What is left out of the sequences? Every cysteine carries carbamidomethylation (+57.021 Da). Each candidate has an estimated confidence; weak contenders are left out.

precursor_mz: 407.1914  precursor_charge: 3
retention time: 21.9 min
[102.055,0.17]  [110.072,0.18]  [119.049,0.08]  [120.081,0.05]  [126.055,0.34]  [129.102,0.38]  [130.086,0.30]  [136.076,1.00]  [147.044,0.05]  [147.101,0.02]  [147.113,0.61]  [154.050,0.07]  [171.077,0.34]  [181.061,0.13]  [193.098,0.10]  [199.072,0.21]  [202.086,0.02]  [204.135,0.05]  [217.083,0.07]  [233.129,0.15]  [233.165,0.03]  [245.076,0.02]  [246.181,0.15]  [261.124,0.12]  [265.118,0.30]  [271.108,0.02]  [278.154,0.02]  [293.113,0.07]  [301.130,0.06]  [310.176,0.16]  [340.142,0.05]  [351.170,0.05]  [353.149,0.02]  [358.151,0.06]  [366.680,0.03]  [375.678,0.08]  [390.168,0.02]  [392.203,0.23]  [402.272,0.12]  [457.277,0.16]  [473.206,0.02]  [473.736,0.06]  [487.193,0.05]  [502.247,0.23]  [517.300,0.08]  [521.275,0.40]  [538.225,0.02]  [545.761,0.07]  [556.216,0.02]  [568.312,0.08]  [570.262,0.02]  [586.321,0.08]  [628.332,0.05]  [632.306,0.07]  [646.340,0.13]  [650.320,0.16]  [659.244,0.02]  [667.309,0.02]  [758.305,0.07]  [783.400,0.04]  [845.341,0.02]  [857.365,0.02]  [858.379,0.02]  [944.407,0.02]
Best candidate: ESGYHEN[Deamidated]GVVK
Certainty: firm
Mass error: +0.6 ppm
Matched intensity: 54%
Bond coverage: 9 of 10
Source protein: Translocating chain-associated membrane protein 2 (TRAM2, Q15035)
Observed mass: 1218.552 Da
Stretches of unproven order: G8-V9
Assignments:
* 147.113 = y1
* 246.181 = y2
* 402.272 = y4
* 517.300 = y5
* 646.340 = y6
* 783.400 = y7
* 392.203 = y7++
* 473.736 = y8++
* 502.247 = y9++
* 545.761 = y10++
* 217.083 = b2
* 129.102 = y1-H2O
* 130.086 = y1-NH3
* 628.332 = y6-H2O
* 199.072 = b2-H2O
* 556.216 = b5-H2O
* 102.055 = a1
* 245.076 = int. EN[Deamidated]
* 301.130 = int. YH
* 358.151 = int. GYH
* 487.193 = int. GYHE
* 110.072 = immonium H
* 136.076 = immonium Y

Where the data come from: Sample from Homo sapiens. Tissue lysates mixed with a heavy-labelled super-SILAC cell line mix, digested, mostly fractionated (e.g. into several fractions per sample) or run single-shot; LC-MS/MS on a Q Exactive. Sample conditions: strain: MCF7; material: cell line. Digestion protease: trypsin. Fragmented using HCD.